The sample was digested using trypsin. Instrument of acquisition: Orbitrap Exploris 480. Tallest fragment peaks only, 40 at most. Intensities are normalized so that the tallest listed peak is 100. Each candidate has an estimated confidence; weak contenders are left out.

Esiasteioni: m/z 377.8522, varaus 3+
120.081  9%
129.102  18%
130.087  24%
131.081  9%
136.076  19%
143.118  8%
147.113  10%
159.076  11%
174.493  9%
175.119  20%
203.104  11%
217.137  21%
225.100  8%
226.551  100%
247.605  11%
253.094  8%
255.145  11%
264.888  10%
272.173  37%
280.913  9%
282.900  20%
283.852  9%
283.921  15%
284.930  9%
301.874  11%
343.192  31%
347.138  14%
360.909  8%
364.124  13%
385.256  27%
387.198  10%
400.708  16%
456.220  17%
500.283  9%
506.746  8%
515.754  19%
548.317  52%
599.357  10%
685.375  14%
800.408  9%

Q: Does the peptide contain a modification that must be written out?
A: No, nothing to report.

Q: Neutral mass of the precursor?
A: The value is 1130.535 Da, the product of (m/z − 1.00728) and 3.

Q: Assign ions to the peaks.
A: y1 +R at 175.119, y2 +P at 272.173, y3 +L at 385.256, y4 +Y at 548.317, y5 +H at 685.375, y5^2 at 343.192, y6 +D at 800.408, y6^2 at 400.708, y8^2 +TE at 515.754, b2 +TT at 203.104, y2-NH3 at 255.145, y7-H2O^2 at 456.220, y8-H2O^2 at 506.746, int. DH-CO at 225.100, int. DH at 253.094, Imm-Y at 136.076

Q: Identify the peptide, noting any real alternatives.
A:
1. TTEDHYLPR - 0.99